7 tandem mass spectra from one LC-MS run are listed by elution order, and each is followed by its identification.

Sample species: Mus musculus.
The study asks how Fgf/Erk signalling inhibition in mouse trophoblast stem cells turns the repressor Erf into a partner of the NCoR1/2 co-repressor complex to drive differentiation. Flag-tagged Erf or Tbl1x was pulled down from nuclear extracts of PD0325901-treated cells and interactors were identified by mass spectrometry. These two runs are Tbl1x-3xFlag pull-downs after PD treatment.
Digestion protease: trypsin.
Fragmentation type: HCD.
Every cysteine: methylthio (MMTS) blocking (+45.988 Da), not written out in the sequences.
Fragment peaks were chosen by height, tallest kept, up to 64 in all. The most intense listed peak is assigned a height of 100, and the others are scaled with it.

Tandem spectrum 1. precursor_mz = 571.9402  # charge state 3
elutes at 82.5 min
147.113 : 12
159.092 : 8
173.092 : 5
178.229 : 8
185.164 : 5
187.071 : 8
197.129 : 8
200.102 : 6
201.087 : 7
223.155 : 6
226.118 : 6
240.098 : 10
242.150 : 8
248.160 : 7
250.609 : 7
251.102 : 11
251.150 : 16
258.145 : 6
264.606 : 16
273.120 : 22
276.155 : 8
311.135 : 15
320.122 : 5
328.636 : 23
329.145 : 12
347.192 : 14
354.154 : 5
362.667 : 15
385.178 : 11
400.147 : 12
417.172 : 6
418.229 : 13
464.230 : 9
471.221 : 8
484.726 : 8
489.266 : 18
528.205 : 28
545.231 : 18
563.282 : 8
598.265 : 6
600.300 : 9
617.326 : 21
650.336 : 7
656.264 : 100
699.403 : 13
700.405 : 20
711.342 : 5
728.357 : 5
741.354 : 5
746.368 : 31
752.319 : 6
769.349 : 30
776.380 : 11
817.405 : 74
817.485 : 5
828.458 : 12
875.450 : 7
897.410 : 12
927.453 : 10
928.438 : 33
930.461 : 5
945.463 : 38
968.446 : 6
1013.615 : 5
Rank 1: HLCQQLQAEQAAAEK
Match confidence: 0.99
Ions assigned:
147.113 : 12 <y1>
159.092 : 8 <none>
173.092 : 5 <internal-AE-CO>
178.229 : 8 <none>
185.164 : 5 <none>
187.071 : 8 <none>
197.129 : 8 <none>
200.102 : 6 <internal-QA>
201.087 : 7 <internal-AE>
223.155 : 6 <a2>
226.118 : 6 <none>
240.098 : 10 <none>
242.150 : 8 <internal-QL>
248.160 : 7 <none>
250.609 : 7 <none>
251.102 : 11 <none>
251.150 : 16 <b2>
258.145 : 6 <y2-H2O>
264.606 : 16 <b4++>
273.120 : 22 <none>
276.155 : 8 <y2>
311.135 : 15 <internal-QAE-H2O>
320.122 : 5 <b5-NH3++>
328.636 : 23 <b5++>
329.145 : 12 <internal-QAE>
347.192 : 14 <y3>
354.154 : 5 <none>
362.667 : 15 <none>
385.178 : 11 <b6++>
400.147 : 12 <b3>
417.172 : 6 <none>
418.229 : 13 <y4>
464.230 : 9 <y9-H2O++>
471.221 : 8 <none>
484.726 : 8 <b8++>
489.266 : 18 <y5>
528.205 : 28 <b4>
545.231 : 18 <none>
563.282 : 8 <none>
598.265 : 6 <none>
600.300 : 9 <y6-NH3>
617.326 : 21 <y6>
650.336 : 7 <none>
656.264 : 100 <b5>
699.403 : 13 <none>
700.405 : 20 <none>
711.342 : 5 <none>
728.357 : 5 <y7-H2O>
741.354 : 5 <a6>
746.368 : 31 <y7>
752.319 : 6 <b6-NH3>
769.349 : 30 <b6>
776.380 : 11 <none>
817.405 : 74 <y8>
817.485 : 5 <none>
828.458 : 12 <none>
875.450 : 7 <none>
897.410 : 12 <b7>
927.453 : 10 <y9-H2O>
928.438 : 33 <y9-NH3>
930.461 : 5 <none>
945.463 : 38 <y9>
968.446 : 6 <b8>
1013.615 : 5 <none>

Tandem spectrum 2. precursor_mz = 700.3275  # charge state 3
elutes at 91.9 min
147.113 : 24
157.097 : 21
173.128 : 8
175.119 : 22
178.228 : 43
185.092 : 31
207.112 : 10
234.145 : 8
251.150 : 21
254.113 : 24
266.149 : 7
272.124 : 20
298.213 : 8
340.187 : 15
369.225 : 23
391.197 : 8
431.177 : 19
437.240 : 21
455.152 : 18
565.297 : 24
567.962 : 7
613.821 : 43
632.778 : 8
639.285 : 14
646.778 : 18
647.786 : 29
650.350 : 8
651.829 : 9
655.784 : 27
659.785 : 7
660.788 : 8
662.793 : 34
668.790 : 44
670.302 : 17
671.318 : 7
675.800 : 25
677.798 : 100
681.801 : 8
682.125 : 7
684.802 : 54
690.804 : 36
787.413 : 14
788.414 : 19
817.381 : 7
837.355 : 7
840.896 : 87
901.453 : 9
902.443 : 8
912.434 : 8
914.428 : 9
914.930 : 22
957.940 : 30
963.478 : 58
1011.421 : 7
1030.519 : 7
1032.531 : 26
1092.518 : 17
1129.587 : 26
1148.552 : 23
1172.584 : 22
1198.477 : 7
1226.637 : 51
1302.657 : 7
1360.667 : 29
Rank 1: SPSFPACHPPPAGASSSVAASK
Match confidence: 0.90
Ions assigned:
147.113 : 24 <y1>
157.097 : 21 <a2>
173.128 : 8 <none>
175.119 : 22 <none>
178.228 : 43 <none>
185.092 : 31 <b2>
207.112 : 10 <none>
234.145 : 8 <y2>
251.150 : 21 <none>
254.113 : 24 <b3-H2O>
266.149 : 7 <internal-PPA>
272.124 : 20 <b3>
298.213 : 8 <none>
340.187 : 15 <none>
369.225 : 23 <none>
391.197 : 8 <none>
431.177 : 19 <none>
437.240 : 21 <none>
455.152 : 18 <internal-PACH>
565.297 : 24 <y13++>
567.962 : 7 <none>
613.821 : 43 <y14++>
632.778 : 8 <none>
639.285 : 14 <none>
646.778 : 18 <b13++>
647.786 : 29 <none>
650.350 : 8 <none>
651.829 : 9 <none>
655.784 : 27 <none>
659.785 : 7 <none>
660.788 : 8 <none>
662.793 : 34 <none>
668.790 : 44 <none>
670.302 : 17 <none>
671.318 : 7 <y21+++>
675.800 : 25 <none>
677.798 : 100 <none>
681.801 : 8 <none>
682.125 : 7 <none>
684.802 : 54 <none>
690.804 : 36 <none>
787.413 : 14 <none>
788.414 : 19 <none>
817.381 : 7 <none>
837.355 : 7 <none>
840.896 : 87 <y18++>
901.453 : 9 <none>
902.443 : 8 <none>
912.434 : 8 <none>
914.428 : 9 <y19++>
914.930 : 22 <none>
957.940 : 30 <y20++>
963.478 : 58 <none>
1011.421 : 7 <none>
1030.519 : 7 <none>
1032.531 : 26 <y12>
1092.518 : 17 <none>
1129.587 : 26 <y13>
1148.552 : 23 <none>
1172.584 : 22 <none>
1198.477 : 7 <none>
1226.637 : 51 <y14>
1302.657 : 7 <none>
1360.667 : 29 <none>

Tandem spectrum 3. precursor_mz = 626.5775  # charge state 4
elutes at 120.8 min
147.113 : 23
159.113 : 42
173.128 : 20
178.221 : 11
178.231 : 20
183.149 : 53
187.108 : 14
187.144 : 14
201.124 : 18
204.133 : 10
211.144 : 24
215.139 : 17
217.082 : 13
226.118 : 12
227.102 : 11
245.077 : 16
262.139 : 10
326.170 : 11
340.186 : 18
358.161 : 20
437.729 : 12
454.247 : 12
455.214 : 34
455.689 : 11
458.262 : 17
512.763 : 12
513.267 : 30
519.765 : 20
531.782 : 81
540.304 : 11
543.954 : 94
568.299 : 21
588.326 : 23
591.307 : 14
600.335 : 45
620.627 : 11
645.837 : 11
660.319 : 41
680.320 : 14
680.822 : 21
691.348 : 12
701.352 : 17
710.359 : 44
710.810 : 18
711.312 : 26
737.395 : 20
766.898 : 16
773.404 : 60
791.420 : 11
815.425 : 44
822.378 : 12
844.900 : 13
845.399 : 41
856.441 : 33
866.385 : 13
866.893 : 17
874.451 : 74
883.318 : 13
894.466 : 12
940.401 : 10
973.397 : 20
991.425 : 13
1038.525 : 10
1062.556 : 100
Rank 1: KSVTEDLTPIEDIPEVHPDLQK
Match confidence: 0.99
Ions assigned:
147.113 : 23 <y1>
159.113 : 42 <internal-SV-CO>
173.128 : 20 <internal-VT-CO>
178.221 : 11 <none>
178.231 : 20 <none>
183.149 : 53 <internal-PI-CO>
187.108 : 14 <internal-SV>
187.144 : 14 <internal-LT-CO>
201.124 : 18 <internal-VT>
204.133 : 10 <none>
211.144 : 24 <internal-PI>
215.139 : 17 <internal-LT>
217.082 : 13 <internal-ED-CO>
226.118 : 12 <none>
227.102 : 11 <internal-PE>
245.077 : 16 <internal-ED>
262.139 : 10 <none>
326.170 : 11 <internal-DIP>
340.186 : 18 <internal-PIE>
358.161 : 20 <internal-EDL>
437.729 : 12 <b8++>
454.247 : 12 <none>
455.214 : 34 <internal-PIED>
455.689 : 11 <none>
458.262 : 17 <none>
512.763 : 12 <none>
513.267 : 30 <none>
519.765 : 20 <none>
531.782 : 81 <y9++>
540.304 : 11 <none>
543.954 : 94 <y14+++>
568.299 : 21 <internal-PIEDI>
588.326 : 23 <y10++>
591.307 : 14 <none>
600.335 : 45 <y5>
620.627 : 11 <none>
645.837 : 11 <y11++>
660.319 : 41 <b6>
680.320 : 14 <none>
680.822 : 21 <none>
691.348 : 12 <none>
701.352 : 17 <y12-H2O++>
710.359 : 44 <y12++>
710.810 : 18 <none>
711.312 : 26 <none>
737.395 : 20 <y6>
766.898 : 16 <y13++>
773.404 : 60 <b7>
791.420 : 11 <none>
815.425 : 44 <y14++>
822.378 : 12 <none>
844.900 : 13 <none>
845.399 : 41 <none>
856.441 : 33 <b8-H2O>
866.385 : 13 <none>
866.893 : 17 <none>
874.451 : 74 <b8>
883.318 : 13 <none>
894.466 : 12 <none>
940.401 : 10 <none>
973.397 : 20 <none>
991.425 : 13 <none>
1038.525 : 10 <none>
1062.556 : 100 <y9>

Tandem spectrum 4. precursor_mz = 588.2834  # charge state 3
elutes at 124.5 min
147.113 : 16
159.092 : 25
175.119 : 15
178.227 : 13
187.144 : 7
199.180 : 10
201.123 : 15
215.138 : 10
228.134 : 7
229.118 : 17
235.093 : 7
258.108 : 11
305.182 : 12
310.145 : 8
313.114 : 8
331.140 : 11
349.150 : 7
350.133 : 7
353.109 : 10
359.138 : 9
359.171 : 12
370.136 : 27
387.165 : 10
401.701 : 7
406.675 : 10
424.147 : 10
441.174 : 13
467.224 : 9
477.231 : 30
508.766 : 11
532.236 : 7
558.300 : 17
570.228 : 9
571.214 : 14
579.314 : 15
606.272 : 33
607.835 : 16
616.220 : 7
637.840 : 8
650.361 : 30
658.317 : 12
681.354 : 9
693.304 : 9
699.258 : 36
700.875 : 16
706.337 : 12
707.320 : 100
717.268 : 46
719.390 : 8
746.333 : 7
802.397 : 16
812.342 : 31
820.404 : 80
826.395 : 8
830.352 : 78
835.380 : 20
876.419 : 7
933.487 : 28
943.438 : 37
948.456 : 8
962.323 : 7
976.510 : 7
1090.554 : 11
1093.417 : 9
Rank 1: HSLECTLILTEGDSAK
Match confidence: 0.99
Ions assigned:
147.113 : 16 <y1>
159.092 : 25 <none>
175.119 : 15 <none>
178.227 : 13 <none>
187.144 : 7 <internal-TL-CO>
199.180 : 10 <none>
201.123 : 15 <y2-NH3>
215.138 : 10 <internal-TL>
228.134 : 7 <none>
229.118 : 17 <none>
235.093 : 7 <none>
258.108 : 11 <none>
305.182 : 12 <y3>
310.145 : 8 <none>
313.114 : 8 <none>
331.140 : 11 <none>
349.150 : 7 <none>
350.133 : 7 <b6-H2O++>
353.109 : 10 <none>
359.138 : 9 <b6++>
359.171 : 12 <none>
370.136 : 27 <none>
387.165 : 10 <none>
401.701 : 7 <y8-H2O++>
406.675 : 10 <b7-H2O++>
424.147 : 10 <none>
441.174 : 13 <none>
467.224 : 9 <b4>
477.231 : 30 <y5>
508.766 : 11 <none>
532.236 : 7 <none>
558.300 : 17 <none>
570.228 : 9 <none>
571.214 : 14 <none>
579.314 : 15 <none>
606.272 : 33 <y6>
607.835 : 16 <none>
616.220 : 7 <b5>
637.840 : 8 <none>
650.361 : 30 <none>
658.317 : 12 <none>
681.354 : 9 <none>
693.304 : 9 <none>
699.258 : 36 <b6-H2O>
700.875 : 16 <none>
706.337 : 12 <none>
707.320 : 100 <y7>
717.268 : 46 <b6>
719.390 : 8 <none>
746.333 : 7 <none>
802.397 : 16 <y8-H2O>
812.342 : 31 <b7-H2O>
820.404 : 80 <y8>
826.395 : 8 <none>
830.352 : 78 <b7>
835.380 : 20 <none>
876.419 : 7 <none>
933.487 : 28 <y9>
943.438 : 37 <b8>
948.456 : 8 <none>
962.323 : 7 <none>
976.510 : 7 <none>
1090.554 : 11 <none>
1093.417 : 9 <none>

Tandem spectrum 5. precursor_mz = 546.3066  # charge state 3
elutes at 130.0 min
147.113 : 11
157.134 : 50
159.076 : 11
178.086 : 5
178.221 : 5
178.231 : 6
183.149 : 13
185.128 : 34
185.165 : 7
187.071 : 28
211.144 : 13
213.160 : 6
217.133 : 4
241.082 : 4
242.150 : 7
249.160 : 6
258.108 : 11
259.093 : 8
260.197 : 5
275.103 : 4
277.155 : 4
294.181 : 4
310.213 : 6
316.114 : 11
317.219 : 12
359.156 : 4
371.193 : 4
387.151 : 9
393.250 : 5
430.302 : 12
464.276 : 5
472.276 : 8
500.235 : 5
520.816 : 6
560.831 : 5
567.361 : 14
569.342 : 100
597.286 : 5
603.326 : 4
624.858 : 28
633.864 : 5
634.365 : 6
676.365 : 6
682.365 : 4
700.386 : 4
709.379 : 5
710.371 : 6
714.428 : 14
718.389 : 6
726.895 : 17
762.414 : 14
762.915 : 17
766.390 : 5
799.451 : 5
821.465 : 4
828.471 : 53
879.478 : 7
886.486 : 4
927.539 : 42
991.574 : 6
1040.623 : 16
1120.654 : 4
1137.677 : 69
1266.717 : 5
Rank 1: LAGEEPLVNFHLGLK
Match confidence: 0.99
Ions assigned:
147.113 : 11 <y1>
157.134 : 50 <a2>
159.076 : 11 <internal-GE-CO>
178.086 : 5 <none>
178.221 : 5 <none>
178.231 : 6 <none>
183.149 : 13 <internal-PL-CO>
185.128 : 34 <b2>
185.165 : 7 <internal-LV-CO>
187.071 : 28 <internal-GE>
211.144 : 13 <internal-PL>
213.160 : 6 <internal-LV>
217.133 : 4 <none>
241.082 : 4 <internal-EE-H2O>
242.150 : 7 <b3>
249.160 : 6 <none>
258.108 : 11 <internal-AGE>
259.093 : 8 <internal-EE>
260.197 : 5 <y2>
275.103 : 4 <none>
277.155 : 4 <none>
294.181 : 4 <none>
310.213 : 6 <internal-PLV>
316.114 : 11 <internal-GEE>
317.219 : 12 <y3>
359.156 : 4 <none>
371.193 : 4 <b4>
387.151 : 9 <internal-AGEE>
393.250 : 5 <none>
430.302 : 12 <y4>
464.276 : 5 <y8++>
472.276 : 8 <none>
500.235 : 5 <b5>
520.816 : 6 <y9++>
560.831 : 5 <y10-NH3++>
567.361 : 14 <y5>
569.342 : 100 <y10++>
597.286 : 5 <b6>
603.326 : 4 <none>
624.858 : 28 <y11-H2O++>
633.864 : 5 <y11++>
634.365 : 6 <y11++ isotope>
676.365 : 6 <none>
682.365 : 4 <none>
700.386 : 4 <none>
709.379 : 5 <none>
710.371 : 6 <b7>
714.428 : 14 <y6>
718.389 : 6 <y13-NH3++>
726.895 : 17 <y13++>
762.414 : 14 <y14++>
762.915 : 17 <y14++ isotope>
766.390 : 5 <none>
799.451 : 5 <none>
821.465 : 4 <none>
828.471 : 53 <y7>
879.478 : 7 <none>
886.486 : 4 <none>
927.539 : 42 <y8>
991.574 : 6 <none>
1040.623 : 16 <y9>
1120.654 : 4 <y10-NH3>
1137.677 : 69 <y10>
1266.717 : 5 <y11>

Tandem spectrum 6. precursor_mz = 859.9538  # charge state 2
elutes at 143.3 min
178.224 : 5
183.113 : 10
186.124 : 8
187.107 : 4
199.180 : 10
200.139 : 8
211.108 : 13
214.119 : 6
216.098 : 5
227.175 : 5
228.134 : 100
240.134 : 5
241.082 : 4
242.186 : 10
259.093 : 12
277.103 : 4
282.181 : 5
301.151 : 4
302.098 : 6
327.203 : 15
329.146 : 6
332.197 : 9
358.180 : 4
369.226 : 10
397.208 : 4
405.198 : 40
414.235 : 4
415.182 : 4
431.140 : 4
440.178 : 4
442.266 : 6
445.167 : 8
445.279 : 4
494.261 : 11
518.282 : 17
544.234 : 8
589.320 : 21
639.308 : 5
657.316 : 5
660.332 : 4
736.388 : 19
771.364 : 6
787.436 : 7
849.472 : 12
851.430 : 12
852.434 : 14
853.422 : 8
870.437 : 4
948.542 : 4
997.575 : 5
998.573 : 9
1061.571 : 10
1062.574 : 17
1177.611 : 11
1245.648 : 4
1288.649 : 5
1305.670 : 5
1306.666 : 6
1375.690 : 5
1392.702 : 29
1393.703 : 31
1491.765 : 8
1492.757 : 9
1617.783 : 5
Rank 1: LNVSQNDVLFALKEE
Match confidence: 0.98
Ions assigned:
178.224 : 5 <none>
183.113 : 10 <none>
186.124 : 8 <internal-NV-CO>
187.107 : 4 <internal-VS>
199.180 : 10 <none>
200.139 : 8 <a2>
211.108 : 13 <b2-NH3>
214.119 : 6 <internal-NV>
216.098 : 5 <internal-SQ>
227.175 : 5 <none>
228.134 : 100 <b2>
240.134 : 5 <none>
241.082 : 4 <none>
242.186 : 10 <internal-LK>
259.093 : 12 <y2-H2O>
277.103 : 4 <y2>
282.181 : 5 <none>
301.151 : 4 <internal-NVS>
302.098 : 6 <none>
327.203 : 15 <b3>
329.146 : 6 <internal-NDV>
332.197 : 9 <internal-LFA>
358.180 : 4 <none>
369.226 : 10 <none>
397.208 : 4 <b4-NH3>
405.198 : 40 <y3>
414.235 : 4 <b4>
415.182 : 4 <none>
431.140 : 4 <none>
440.178 : 4 <none>
442.266 : 6 <internal-ALKE>
445.167 : 8 <internal-SQND>
445.279 : 4 <internal-LFAL>
494.261 : 11 <none>
518.282 : 17 <y4>
544.234 : 8 <none>
589.320 : 21 <y5>
639.308 : 5 <b6-NH3>
657.316 : 5 <none>
660.332 : 4 <none>
736.388 : 19 <y6>
771.364 : 6 <b7>
787.436 : 7 <none>
849.472 : 12 <y7>
851.430 : 12 <none>
852.434 : 14 <none>
853.422 : 8 <none>
870.437 : 4 <b8>
948.542 : 4 <y8>
997.575 : 5 <none>
998.573 : 9 <none>
1061.571 : 10 <none>
1062.574 : 17 <none>
1177.611 : 11 <y10>
1245.648 : 4 <none>
1288.649 : 5 <y11-NH3>
1305.670 : 5 <y11>
1306.666 : 6 <y11 isotope>
1375.690 : 5 <none>
1392.702 : 29 <y12>
1393.703 : 31 <y12 isotope>
1491.765 : 8 <y13>
1492.757 : 9 <y13 isotope>
1617.783 : 5 <none>

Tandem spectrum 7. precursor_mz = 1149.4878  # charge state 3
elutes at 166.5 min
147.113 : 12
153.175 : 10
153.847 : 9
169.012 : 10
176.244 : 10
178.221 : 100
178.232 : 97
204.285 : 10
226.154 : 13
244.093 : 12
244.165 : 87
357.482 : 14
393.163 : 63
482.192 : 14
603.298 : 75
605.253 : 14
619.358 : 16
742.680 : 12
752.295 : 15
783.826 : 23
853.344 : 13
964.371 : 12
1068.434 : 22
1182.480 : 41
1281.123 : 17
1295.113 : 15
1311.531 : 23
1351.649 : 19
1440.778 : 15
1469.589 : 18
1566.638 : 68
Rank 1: LAFGTEGDVDSASSLNSDNPGTENSQTCPLCPK
Match confidence: 0.90
Ions assigned:
147.113 : 12 <y1>
153.175 : 10 <none>
153.847 : 9 <none>
169.012 : 10 <none>
176.244 : 10 <none>
178.221 : 100 <none>
178.232 : 97 <none>
204.285 : 10 <none>
226.154 : 13 <y2-H2O>
244.093 : 12 <internal-EN>
244.165 : 87 <y2>
357.482 : 14 <none>
393.163 : 63 <y3>
482.192 : 14 <none>
603.298 : 75 <y5>
605.253 : 14 <none>
619.358 : 16 <none>
742.680 : 12 <none>
752.295 : 15 <y6>
783.826 : 23 <y14++>
853.344 : 13 <y7>
964.371 : 12 <y8-NH3>
1068.434 : 22 <y9>
1182.480 : 41 <y10>
1281.123 : 17 <none>
1295.113 : 15 <none>
1311.531 : 23 <y11>
1351.649 : 19 <none>
1440.778 : 15 <none>
1469.589 : 18 <y13>
1566.638 : 68 <y14>